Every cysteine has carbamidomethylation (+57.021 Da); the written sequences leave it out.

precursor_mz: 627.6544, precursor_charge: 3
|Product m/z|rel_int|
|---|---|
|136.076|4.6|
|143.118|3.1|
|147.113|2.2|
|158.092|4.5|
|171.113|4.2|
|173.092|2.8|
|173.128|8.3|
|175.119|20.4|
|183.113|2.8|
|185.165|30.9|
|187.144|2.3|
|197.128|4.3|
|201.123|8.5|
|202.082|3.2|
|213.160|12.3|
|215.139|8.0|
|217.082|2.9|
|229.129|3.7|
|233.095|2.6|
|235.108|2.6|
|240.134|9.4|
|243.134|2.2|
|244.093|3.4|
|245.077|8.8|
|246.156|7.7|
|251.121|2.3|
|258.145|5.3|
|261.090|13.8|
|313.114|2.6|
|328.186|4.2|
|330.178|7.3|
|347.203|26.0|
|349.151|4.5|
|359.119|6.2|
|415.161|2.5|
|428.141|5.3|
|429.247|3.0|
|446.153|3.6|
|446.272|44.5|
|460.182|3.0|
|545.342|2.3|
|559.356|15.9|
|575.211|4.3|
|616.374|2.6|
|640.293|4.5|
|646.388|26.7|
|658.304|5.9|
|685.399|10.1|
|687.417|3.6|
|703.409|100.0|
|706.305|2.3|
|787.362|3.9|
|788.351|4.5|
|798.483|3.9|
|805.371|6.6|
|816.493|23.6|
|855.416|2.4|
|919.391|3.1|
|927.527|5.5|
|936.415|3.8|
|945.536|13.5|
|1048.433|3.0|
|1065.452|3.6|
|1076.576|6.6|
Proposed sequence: LVDENSFMEIGSLVTAR
Certainty: confident
Modified residues: none; Precursor mass error: +3.4 ppm; Explained intensity: 92%; Bond coverage: 13 of 16; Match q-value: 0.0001; Neutral mass: 1879.941 Da
Fragment ions:
ion	m/z
internal IG-CO	143.118
y1-NH3	158.092
internal IG	171.113
internal TA	173.092
internal SL-CO	173.128
y1	175.119
internal SL-H2O	183.113
a2	185.165
internal SL	201.123
internal NS	202.082
b2	213.160
internal EI-CO	215.139
internal DE-CO	217.082
y2-NH3	229.129
internal ME-CO	233.095
internal SF	235.108
internal IGS-H2O	240.134
internal EI	243.134
internal EN	244.093
internal DE	245.077
y2	246.156
internal IGS	258.145
internal ME	261.090
b3	328.186
y3-NH3	330.178
y3	347.203
internal NSF	349.151
internal DEN	359.119
y4-NH3	429.247
internal DENS	446.153
y4	446.272
y5	559.356
b6-H2O	640.293
y6	646.388
b6	658.304
y7-H2O	685.399
y7	703.409
b7-H2O	787.362
b7-NH3	788.351
y8-H2O	798.483
b7	805.371
y8	816.493
b8-NH3	919.391
y9-H2O	927.527
b8	936.415
y9	945.536
b9-NH3	1048.433
b9	1065.452
y10	1076.576

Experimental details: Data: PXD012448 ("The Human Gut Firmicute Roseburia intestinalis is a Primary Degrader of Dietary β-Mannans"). The sample originates from Roseburia intestinalis L1-82. Recorded for this sample: strain: L1-82; genome: PRJNA30005; medium: YCFA with 0.5% glucose; time: mid-exponential phase. Proteins were digested with trypsin. MS2 spectra: HCD, acquired on Q Exactive.